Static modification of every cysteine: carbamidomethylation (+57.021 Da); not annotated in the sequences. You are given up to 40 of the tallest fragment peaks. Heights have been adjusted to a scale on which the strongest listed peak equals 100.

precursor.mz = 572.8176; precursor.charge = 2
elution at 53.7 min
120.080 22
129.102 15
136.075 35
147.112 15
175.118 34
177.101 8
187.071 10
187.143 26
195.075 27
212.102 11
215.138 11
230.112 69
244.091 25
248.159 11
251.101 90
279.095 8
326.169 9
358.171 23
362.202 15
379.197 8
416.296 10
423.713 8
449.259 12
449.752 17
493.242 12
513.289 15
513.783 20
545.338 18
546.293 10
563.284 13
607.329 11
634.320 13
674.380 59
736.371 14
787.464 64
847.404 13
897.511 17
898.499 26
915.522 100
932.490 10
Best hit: TQQLEELKR
Probability correct: 50%
Also possible: TQQIEELKR - 50%
The sequence fits with Ile and with Leu.
Fragment ions, taking the likeliest candidate:
120.080 22 <?>
129.102 15 <?>
136.075 35 <?>
147.112 15 <?>
175.118 34 <y_1>
177.101 8 <?>
187.071 10 <?>
187.143 26 <?>
195.075 27 <?>
212.102 11 <b_2-H2O>
215.138 11 <?>
230.112 69 <b_2>
244.091 25 <?>
248.159 11 <?>
251.101 90 <?>
279.095 8 <?>
326.169 9 <?>
358.171 23 <b_3>
362.202 15 <?>
379.197 8 <?>
416.296 10 <y_3>
423.713 8 <?>
449.259 12 <y_7-H2O++>
449.752 17 <y_7-NH3++>
493.242 12 <?>
513.289 15 <y_8-H2O++>
513.783 20 <y_8-NH3++>
545.338 18 <y_4>
546.293 10 <?>
563.284 13 <?>
607.329 11 <?>
634.320 13 <?>
674.380 59 <y_5>
736.371 14 <?>
787.464 64 <y_6>
847.404 13 <?>
897.511 17 <y_7-H2O>
898.499 26 <y_7-NH3>
915.522 100 <y_7>
932.490 10 <?>

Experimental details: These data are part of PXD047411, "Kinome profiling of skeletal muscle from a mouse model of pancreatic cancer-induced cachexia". The sample material stems from Mus musculus. Recorded for this sample: strain: C57BL/6J; material: quadriceps muscle; extract: multiplexed kinase inhibitor bead enrichment. The digestion used trypsin. Instrument: Q Exactive HF, HCD.